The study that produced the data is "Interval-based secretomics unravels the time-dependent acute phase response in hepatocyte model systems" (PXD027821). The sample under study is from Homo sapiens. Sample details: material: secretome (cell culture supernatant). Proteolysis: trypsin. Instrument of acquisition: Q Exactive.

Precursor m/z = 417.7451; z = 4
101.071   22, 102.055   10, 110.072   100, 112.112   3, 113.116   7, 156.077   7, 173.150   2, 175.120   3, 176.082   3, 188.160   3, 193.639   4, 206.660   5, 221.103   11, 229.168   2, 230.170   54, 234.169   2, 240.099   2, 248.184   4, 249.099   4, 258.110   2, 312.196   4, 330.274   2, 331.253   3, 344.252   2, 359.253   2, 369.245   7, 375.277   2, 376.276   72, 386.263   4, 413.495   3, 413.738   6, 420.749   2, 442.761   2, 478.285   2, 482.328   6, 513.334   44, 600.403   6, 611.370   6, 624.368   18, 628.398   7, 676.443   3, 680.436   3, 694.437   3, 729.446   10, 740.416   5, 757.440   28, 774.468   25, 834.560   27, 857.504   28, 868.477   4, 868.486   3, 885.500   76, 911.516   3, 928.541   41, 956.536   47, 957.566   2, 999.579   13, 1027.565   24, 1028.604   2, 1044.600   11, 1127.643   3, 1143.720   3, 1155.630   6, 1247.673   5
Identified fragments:
  101.07 imm Q
  102.06 imm E
  110.07 imm H
  193.64 b1++
  230.17 tag ion
  240.10 int(EQ-H2O)
  258.11 int(EQ)
  359.25 y1-NH3
  376.28 y1
  482.33 b2-NH3
  513.33 y2
  600.40 a3
  611.37 b3-NH3
  624.37 y3-NH3
  628.40 b3
  729.45 a4
  740.42 b4-NH3
  757.44 b4
  857.50 a5
  868.48 b5-NH3
  885.50 b5
  928.54 a6
  956.54 b6
  999.58 a7
  1027.57 b7
  1127.64 a8
  1155.63 b8
First choice: (+229.16)-RLEEQAAQHK(+229.16), 99%
Modifications: a TMT 6/10/11-plex tag on the N-terminus and a TMT 6/10/11-plex tag on K10 | Chemical formula: C66[13C]8H124N20[15N]2O21 | Monoisotopic mass: 1666.9520 Da | Cleavages seen: 8 of 9 | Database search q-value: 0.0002 | Precursor neutral mass: 1666.951 Da